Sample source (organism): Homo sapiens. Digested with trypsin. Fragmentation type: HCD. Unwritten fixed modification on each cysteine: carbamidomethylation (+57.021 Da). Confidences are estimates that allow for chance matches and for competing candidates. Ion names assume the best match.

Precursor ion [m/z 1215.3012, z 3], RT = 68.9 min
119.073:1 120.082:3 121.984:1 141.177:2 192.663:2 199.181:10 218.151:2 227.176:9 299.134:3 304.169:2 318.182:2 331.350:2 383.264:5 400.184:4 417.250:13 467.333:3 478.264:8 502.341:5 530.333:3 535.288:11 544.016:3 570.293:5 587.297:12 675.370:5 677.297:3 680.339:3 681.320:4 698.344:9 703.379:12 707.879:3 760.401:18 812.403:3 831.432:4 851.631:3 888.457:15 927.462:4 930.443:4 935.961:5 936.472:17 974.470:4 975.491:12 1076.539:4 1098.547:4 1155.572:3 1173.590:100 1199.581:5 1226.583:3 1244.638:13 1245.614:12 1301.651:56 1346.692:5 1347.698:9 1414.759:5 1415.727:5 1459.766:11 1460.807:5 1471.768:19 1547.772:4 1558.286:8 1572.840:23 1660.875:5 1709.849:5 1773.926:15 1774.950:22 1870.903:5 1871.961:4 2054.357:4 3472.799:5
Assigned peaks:
y2 218.151
y4 478.264
y5 535.288
y7 703.379
y8 760.401
y9 831.432
y10 888.457
y11 975.491
y12 1076.539
y13 1173.590
y13 2+ 587.297
y14 1244.638
y15 1301.651
y16 1414.759
y16 2+ 707.879
y17 1471.768
y21 1870.903
y21 2+ 935.961
b2 227.176
b4 383.264
b5 530.333
b12 1346.692
b13 1459.766
b14 1572.840
b16 1773.926
y13-H2O 1155.572
y21-NH3 2+ 927.462
a2 199.181
a5 502.341
internal SNP 299.134
internal PSNT 400.184
internal IVGF 417.250
imm F 120.082
Shortlist:
#1 LIVGFPTYGHNFILSNPSNTGIGAPTSGAGPAGPYAK (confidence 0.90)
Modified residues: none; Elemental formula: C167H251N43O49; Precursor error: +9.5 ppm; Share of listed intensity explained: 71%; Protein's organism: Homo sapiens; Measured neutral mass: 3642.882 Da